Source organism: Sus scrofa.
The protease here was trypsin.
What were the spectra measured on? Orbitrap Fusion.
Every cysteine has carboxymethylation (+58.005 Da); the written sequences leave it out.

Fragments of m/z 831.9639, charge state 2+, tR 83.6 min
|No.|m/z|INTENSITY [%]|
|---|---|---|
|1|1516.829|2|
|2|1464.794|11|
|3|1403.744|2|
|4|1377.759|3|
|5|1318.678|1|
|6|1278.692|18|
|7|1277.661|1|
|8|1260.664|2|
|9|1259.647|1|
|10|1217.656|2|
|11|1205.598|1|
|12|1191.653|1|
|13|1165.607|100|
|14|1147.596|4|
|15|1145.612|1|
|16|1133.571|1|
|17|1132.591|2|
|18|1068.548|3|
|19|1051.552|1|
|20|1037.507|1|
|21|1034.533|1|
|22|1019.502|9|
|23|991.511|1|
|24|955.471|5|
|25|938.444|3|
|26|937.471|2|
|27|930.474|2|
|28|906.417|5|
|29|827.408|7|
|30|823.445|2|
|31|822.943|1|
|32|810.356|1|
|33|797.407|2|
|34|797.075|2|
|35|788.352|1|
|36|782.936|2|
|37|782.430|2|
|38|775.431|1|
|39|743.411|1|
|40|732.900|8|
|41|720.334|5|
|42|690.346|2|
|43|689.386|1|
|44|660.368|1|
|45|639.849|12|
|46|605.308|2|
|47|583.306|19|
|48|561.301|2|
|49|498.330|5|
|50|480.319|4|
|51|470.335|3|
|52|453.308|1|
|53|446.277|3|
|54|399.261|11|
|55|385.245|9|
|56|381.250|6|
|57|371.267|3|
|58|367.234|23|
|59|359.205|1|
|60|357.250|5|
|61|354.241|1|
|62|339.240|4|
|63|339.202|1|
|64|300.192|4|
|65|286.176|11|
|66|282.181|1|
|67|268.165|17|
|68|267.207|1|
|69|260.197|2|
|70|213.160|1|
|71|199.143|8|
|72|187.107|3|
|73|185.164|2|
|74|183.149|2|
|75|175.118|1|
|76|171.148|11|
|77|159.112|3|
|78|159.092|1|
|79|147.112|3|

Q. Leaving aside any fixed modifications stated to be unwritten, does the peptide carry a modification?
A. No reportable modification.

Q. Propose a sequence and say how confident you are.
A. VVSVLPIQHEDWLK
How sure: almost certain, 99%

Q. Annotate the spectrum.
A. [(147.11, "y1"), (159.09, "immonium W"), (159.11, "internal VS-CO"), (171.15, "a2"), (185.16, "internal VL-CO"), (187.11, "internal VS"), (199.14, "b2"), (213.16, "internal VL"), (260.20, "y2"), (268.17, "b3-H2O"), (282.18, "internal SVL-H2O"), (286.18, "b3"), (300.19, "internal SVL"), (339.20, "internal PIQ"), (357.25, "a4"), (367.23, "b4-H2O"), (385.25, "b4"), (399.26, "internal VSVL"), (446.28, "y3"), (470.34, "a5"), (480.32, "b5-H2O"), (498.33, "b5"), (561.30, "y4"), (583.31, "y9^2+"), (605.31, "internal PIQHE"), (639.85, "y10^2+"), (689.39, "y11^2+"), (690.35, "y5"), (720.33, "internal PIQHED"), (732.90, "y12^2+"), (782.43, "y13^2+"), (782.94, "y13^2+ 13C"), (823.45, "precursor-NH3^2+"), (827.41, "y6"), (937.47, "y7-H2O"), (938.44, "y7-NH3"), (955.47, "y7"), (1068.55, "y8"), (1147.60, "y9-H2O"), (1165.61, "y9"), (1217.66, "b11"), (1260.66, "y10-H2O"), (1278.69, "y10"), (1377.76, "y11"), (1403.74, "b12"), (1464.79, "y12"), (1516.83, "b13")]